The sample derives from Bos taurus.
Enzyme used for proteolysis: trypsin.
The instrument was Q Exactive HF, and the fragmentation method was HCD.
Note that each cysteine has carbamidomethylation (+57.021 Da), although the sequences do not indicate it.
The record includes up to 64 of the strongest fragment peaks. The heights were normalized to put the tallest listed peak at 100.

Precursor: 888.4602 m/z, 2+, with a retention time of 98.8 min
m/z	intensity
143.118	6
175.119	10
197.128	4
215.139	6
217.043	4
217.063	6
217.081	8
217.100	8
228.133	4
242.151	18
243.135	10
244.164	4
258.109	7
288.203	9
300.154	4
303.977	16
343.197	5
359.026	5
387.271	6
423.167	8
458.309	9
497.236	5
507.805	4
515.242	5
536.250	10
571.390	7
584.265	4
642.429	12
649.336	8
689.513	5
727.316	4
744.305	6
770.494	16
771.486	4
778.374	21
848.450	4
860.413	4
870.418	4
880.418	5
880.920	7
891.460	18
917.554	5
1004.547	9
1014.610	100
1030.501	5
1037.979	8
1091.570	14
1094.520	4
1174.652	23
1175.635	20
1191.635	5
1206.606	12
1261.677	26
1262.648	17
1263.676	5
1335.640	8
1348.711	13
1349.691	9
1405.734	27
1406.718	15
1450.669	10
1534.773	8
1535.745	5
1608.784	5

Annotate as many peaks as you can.
175.119  y1
215.139  internal LE-28
242.151  b3
243.135  internal LE
288.203  y2
300.154  internal LEG
387.271  y3
458.309  y4
497.236  b6-18
507.805  y10^2+
515.242  b6
571.390  y5
584.265  b7-18
642.429  y6
744.305  b8-18
770.494  y8
917.554  y9
1014.610  y10
1174.652  y11
1261.677  y12
1348.711  y13
1405.734  y14
1534.773  y15

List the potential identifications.
1. GALEGSSCPFGAALAVLR [99%]

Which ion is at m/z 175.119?
Peak at m/z 175.119, assigned y1: the last residue (R), charge 1+.

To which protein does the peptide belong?
heme oxygenase (biliverdin-producing) (HMOX2, F1MTY9), residues 313 to 330.